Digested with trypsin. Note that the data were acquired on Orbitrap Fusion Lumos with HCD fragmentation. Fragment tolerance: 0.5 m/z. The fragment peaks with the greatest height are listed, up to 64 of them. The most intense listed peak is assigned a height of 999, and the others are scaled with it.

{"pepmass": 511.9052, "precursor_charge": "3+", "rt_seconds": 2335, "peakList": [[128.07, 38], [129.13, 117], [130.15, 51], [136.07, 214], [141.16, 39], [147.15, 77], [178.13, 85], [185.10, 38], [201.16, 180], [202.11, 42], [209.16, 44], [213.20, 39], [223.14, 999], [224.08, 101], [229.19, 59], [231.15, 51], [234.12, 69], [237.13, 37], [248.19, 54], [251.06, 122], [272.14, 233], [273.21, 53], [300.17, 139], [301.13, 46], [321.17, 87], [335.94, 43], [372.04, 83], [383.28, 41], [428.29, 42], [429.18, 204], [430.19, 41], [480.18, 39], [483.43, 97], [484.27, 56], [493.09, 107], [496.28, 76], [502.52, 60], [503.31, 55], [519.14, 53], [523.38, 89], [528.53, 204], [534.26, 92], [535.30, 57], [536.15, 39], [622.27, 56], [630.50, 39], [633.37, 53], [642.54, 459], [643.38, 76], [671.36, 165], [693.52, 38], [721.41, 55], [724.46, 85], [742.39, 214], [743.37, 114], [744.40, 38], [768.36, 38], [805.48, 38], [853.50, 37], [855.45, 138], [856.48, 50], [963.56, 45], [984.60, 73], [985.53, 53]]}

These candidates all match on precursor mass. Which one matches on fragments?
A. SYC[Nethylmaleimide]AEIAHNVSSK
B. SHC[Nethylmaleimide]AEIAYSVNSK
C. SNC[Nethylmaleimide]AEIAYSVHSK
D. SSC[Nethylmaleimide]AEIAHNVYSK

Choice A (SYC[Nethylmaleimide]AEIAHNVSSK). Matching b and y ions: 15 for A, 6 for B, 6 for C and 4 for D.

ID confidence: very high
What each peak is: 223.14 = a2, 642.54 = y11++, 136.07 = Y immonium, 742.39 = y7, 528.53 = y10++, 671.36 = y6, 855.45 = y8, 251.06 = b2, 129.13 = y1-H2O, 743.37 = y7 isotope, 493.09 = y9++, 534.26 = y5, 321.17 = y3, 372.04 = y7++, 147.15 = y1, 984.60 = y9, 234.12 = y2, 985.53 = y9 isotope, 856.48 = y8 isotope, 428.29 = y8++